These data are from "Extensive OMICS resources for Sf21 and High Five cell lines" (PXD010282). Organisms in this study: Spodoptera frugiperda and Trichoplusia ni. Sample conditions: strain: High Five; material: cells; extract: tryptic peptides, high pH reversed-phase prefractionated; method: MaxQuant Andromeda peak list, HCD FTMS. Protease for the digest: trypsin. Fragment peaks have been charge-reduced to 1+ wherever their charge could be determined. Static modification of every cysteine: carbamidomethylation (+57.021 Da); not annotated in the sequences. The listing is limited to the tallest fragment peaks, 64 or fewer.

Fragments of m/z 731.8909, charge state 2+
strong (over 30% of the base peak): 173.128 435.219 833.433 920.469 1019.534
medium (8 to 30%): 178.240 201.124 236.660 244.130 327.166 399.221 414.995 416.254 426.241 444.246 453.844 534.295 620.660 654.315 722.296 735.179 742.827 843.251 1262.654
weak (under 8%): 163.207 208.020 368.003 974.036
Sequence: SLSGVVSPTTVNSSK [fairly confident, 90%]
Elemental formula: C61H107N17O24 | Explained intensity: 77% | Backbone bonds with an ion: 6 of 14 | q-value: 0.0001 | Protein: Uncharacterized protein LOC113500869 isoform X1 (LOC113500869, A0A7E5WAA9) | Position in protein: 454-468 | Neutral mass: 1461.767 Da | Order taken from the database: S1-L2, S3-V5, P8-T10, N12-K15
Fragment ions:
a2	173.128
b2	201.124
internal SGV	244.130
b4-H2O	327.166
internal PTTV	399.221
b5-H2O	426.241
y4	435.219
b5	444.246
y5	534.295
y8	833.433
y9	920.469
y10	1019.534
y13	1262.654